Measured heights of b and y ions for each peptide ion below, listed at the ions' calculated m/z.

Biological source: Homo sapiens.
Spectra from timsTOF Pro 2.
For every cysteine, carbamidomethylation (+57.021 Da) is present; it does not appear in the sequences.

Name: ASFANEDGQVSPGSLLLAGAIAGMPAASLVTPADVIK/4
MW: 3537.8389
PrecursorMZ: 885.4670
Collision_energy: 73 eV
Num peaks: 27
306.145 615 b3
359.265 560 y3
372.219 582 y7++
474.292 801 y4
491.225 659 b5
545.329 637 y5
620.267 680 b6
641.374 944 y13++
642.382 790 y6
735.294 659 b7
743.430 867 y7
792.316 637 b8
842.498 428 y8
955.582 274 y9
1019.443 220 b10
1042.614 252 y10
1106.475 999 b11
1113.651 461 y11
1184.688 648 y12
1281.741 659 y13
1347.581 406 b14
1412.782 593 y14
1460.665 428 b15
1469.803 483 y15
1573.749 121 b16
1653.924 373 y17
1814.892 461 b19

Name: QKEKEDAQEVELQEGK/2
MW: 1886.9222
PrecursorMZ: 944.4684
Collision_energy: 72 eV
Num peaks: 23
204.134 305 y2
257.161 518 b2
333.177 999 y3
386.203 518 b3
461.235 426 y4
514.298 564 b4
574.320 435 y5
643.341 166 b5
703.362 453 y6
758.368 537 b6
802.430 721 y7
829.405 416 b7
931.473 102 y8
1059.532 481 y9
1086.506 555 b9
1130.569 462 y10
1185.575 611 b10
1245.596 185 y11
1314.617 407 b11
1374.638 250 y12
1427.701 453 b12
1502.733 231 y13
1684.802 120 b14

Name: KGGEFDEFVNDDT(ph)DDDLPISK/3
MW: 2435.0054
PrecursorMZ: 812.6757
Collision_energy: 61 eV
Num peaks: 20
234.145 999 y2
347.229 575 y3
444.282 642 y4
519.256 460 b5
557.366 260 y5
634.283 357 b6
672.393 272 y6
763.326 787 b7
787.420 454 y7
882.817 309 b15++
902.447 145 y8
910.394 618 b8
1009.463 236 b9
1083.461 297 y9
1123.505 212 b10
1198.488 291 y10
1238.532 509 b11
1313.514 351 y11
1427.557 327 y12
1992.738 61 b17

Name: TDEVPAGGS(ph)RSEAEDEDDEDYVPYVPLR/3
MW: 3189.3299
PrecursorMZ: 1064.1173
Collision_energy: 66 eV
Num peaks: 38
217.082 307 b2
346.124 583 b3
372.724 261 y6++
385.256 586 y3
445.193 428 b4
484.324 161 y4
542.246 204 b5
613.283 118 b6
647.388 370 y5
727.326 190 b8
744.440 999 y6
843.509 382 y7
855.828 146 b16++
913.342 195 b17++
927.407 29 y15++
1006.572 95 y8
1035.376 169 b19++
1092.890 100 b20++
1121.599 178 y9
1174.422 115 b21++
1223.956 187 b22++
1250.642 103 y10
1266.500 192 b12
1289.535 184 y22++
1325.053 146 y23++
1337.537 155 b13
1354.014 184 b24++
1365.668 158 y11
1373.579 273 y24++
1403.548 190 b25++
1423.114 247 y25++
1466.579 83 b14
1480.695 126 y12
1581.606 75 b15
1710.649 29 b16
1724.765 106 y14
1924.845 129 y16
1940.703 29 b18

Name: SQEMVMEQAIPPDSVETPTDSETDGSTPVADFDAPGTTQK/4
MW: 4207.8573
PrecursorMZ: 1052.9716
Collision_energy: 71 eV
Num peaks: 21
216.098 163 b2
345.140 348 b3
376.219 640 y3
476.181 271 b4
534.288 478 y5
575.249 206 b5
631.341 999 y6
673.833 407 y13++
702.378 239 y7
706.290 342 b6
724.357 467 y14++
817.405 331 y8
835.332 141 b7
963.391 239 b8
1034.428 282 b9
1079.500 320 y10
1147.512 125 b10
1150.537 310 y11
1249.606 125 y12
1346.659 369 y13
1447.706 109 y14

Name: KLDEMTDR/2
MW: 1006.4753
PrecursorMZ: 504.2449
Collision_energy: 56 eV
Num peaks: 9
175.119 951 y1
290.146 326 y2
357.213 380 b3
391.194 415 y3
522.234 999 y4
617.296 292 b5
651.277 972 y5
766.304 517 y6
879.388 625 y7

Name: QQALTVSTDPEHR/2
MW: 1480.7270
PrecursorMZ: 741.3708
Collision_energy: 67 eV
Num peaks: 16
175.119 116 y1
257.124 152 b2
312.178 417 y2
328.162 141 b3
441.220 80 y3
441.246 76 b4
538.273 999 y4
653.300 125 y5
754.348 117 y6
841.380 466 y7
940.448 163 y8
1041.496 412 y9
1041.521 329 b10
1154.580 135 y10
1225.617 253 y11
1353.676 80 y12

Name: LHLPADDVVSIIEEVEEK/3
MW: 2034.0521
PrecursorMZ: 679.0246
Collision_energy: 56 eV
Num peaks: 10
251.150 839 b2
405.198 518 y3
504.266 999 y4
633.309 432 y5
762.352 641 y6
762.378 777 b7
861.446 382 b8
875.436 493 y7
960.515 715 b9
1075.552 234 y9

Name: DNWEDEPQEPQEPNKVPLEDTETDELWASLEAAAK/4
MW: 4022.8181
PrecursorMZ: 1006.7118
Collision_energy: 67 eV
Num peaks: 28
230.077 405 b2
289.187 472 y3
360.224 300 y4
416.156 239 b3
473.753 478 y9++
489.267 423 y5
545.199 392 b4
602.351 496 y6
689.383 999 y7
702.854 55 y13++
760.420 386 y8
789.269 288 b6
875.413 251 y16++
886.321 196 b7
946.499 331 y9
1014.380 331 b8
1045.002 282 y19++
1073.490 208 b18++
1143.422 135 b9
1188.626 319 y11
1215.605 116 y22++
1303.653 306 y12
1404.701 202 y13
1441.209 165 y26++
1483.128 251 b25++
1497.576 165 b12
1539.670 129 b26++
1935.836 270 b16

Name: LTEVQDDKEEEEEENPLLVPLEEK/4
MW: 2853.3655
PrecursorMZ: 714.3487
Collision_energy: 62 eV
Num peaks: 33
215.139 183 b2
276.155 217 y2
308.171 240 y5++
344.182 190 b3
405.198 197 y3
414.247 201 y7++
443.250 107 b4
518.282 389 y4
519.316 231 y9++
571.309 123 b5
576.337 91 y10++
615.335 999 y5
658.796 110 b11++
686.336 165 b6
705.380 190 y12++
714.403 249 y6
723.318 80 b12++
787.839 137 b13++
801.362 69 b7
827.487 242 y7
834.422 98 y14++
909.382 206 b15++
929.457 59 b8
940.571 57 y8
1027.512 87 y17++
1037.624 144 y9
1058.500 181 b9
1151.667 27 y10
1187.543 98 b10
1280.710 43 y11
1316.585 69 b11
1445.628 114 b12
1703.713 96 b14